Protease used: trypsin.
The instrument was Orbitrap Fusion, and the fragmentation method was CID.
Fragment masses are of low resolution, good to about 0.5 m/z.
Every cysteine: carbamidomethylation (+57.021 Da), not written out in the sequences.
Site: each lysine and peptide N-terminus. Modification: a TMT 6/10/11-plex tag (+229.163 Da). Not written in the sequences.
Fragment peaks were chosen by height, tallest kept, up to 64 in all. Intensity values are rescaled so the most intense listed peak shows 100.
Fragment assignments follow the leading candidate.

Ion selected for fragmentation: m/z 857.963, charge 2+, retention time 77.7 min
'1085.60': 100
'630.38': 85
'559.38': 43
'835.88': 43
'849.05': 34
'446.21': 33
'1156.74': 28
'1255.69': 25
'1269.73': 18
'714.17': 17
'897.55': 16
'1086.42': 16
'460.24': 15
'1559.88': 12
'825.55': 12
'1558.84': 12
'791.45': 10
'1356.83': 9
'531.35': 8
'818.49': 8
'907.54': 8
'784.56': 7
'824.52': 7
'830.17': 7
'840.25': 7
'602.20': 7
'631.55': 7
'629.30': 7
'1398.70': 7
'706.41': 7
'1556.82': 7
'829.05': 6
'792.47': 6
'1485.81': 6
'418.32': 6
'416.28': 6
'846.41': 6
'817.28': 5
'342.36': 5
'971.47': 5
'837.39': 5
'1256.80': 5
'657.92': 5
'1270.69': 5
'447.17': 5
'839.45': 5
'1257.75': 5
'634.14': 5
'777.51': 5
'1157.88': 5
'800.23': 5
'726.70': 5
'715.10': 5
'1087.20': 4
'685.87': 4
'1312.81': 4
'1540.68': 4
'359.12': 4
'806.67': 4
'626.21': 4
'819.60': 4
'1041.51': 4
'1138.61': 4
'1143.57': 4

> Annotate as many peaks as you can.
[(359.12, "y3"), (460.24, "y4"), (818.49, "y7"), (1085.60, "y10"), (1156.74, "y11"), (1269.73, "y12"), (1398.70, "y13"), (446.21, "b2"), (559.38, "b3"), (630.38, "b4"), (784.56, "b6"), (897.55, "b7"), (1255.69, "b10"), (1356.83, "b11"), (971.47, "y9-NH3"), (1138.61, "y11-H2O"), (418.32, "a2"), (531.35, "a3"), (849.05, "parent-H2O++"), (447.17, "b2 isotope"), (631.55, "b4 isotope"), (819.60, "y7 isotope"), (1086.42, "y10 isotope"), (1157.88, "y11 isotope"), (1256.80, "b10 isotope"), (1270.69, "y12 isotope")]

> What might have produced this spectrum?
SELAPGITQETPSR, probability 0.99